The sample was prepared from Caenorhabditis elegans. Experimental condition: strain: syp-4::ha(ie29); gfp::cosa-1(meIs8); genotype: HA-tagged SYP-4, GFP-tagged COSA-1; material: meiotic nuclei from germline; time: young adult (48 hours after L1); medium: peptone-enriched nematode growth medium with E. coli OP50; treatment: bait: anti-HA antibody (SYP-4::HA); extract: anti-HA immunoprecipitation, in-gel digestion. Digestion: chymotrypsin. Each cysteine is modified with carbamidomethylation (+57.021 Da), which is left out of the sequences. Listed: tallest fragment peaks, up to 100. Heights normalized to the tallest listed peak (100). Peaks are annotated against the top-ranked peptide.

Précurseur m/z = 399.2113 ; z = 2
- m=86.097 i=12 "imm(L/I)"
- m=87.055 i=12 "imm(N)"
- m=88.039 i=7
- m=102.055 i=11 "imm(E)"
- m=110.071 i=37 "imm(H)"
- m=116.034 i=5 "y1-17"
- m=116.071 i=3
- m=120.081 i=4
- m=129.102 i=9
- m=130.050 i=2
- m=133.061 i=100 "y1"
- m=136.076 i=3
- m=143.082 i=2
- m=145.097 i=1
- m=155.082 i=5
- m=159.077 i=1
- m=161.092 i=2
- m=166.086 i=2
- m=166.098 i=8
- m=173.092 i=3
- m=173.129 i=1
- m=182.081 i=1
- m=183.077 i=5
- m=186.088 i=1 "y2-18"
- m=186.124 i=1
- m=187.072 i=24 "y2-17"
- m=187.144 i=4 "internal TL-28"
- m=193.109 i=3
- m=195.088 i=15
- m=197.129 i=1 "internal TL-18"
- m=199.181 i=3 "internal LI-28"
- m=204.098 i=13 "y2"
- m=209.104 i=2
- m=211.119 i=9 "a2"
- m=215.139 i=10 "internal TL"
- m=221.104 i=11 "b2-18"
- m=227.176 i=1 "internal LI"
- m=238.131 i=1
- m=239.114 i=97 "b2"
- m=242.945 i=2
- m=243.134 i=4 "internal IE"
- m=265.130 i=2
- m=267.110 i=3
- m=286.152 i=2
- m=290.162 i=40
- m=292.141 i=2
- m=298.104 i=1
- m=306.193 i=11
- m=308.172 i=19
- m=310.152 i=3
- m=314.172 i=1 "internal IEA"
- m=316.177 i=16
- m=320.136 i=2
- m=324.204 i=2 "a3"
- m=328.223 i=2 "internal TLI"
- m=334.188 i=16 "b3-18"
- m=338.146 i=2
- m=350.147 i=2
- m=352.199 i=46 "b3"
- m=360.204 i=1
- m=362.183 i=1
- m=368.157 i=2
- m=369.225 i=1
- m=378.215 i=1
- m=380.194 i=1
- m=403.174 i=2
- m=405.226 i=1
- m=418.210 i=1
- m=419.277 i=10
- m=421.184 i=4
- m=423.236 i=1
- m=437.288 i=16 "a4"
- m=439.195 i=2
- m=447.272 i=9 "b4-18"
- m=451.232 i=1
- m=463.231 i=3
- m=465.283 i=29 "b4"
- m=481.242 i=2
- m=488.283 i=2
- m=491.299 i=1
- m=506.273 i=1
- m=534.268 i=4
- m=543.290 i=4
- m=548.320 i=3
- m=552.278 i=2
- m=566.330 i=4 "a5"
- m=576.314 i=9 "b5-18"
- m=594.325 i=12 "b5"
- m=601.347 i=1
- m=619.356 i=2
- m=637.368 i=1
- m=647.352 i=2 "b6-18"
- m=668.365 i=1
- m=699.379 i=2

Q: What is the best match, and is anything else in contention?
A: HTLIEAN - 0.99

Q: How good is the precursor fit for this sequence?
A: The error is +0.2 ppm, given a calculated m/z of 399.2112.

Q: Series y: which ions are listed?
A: y1 and y2.

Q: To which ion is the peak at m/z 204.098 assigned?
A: m/z 204.098 represents y2, namely the last 2 residues (AN), charge 1+.

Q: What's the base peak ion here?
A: At m/z 133.061: y1, corresponding to the last residue (N), charge 1+.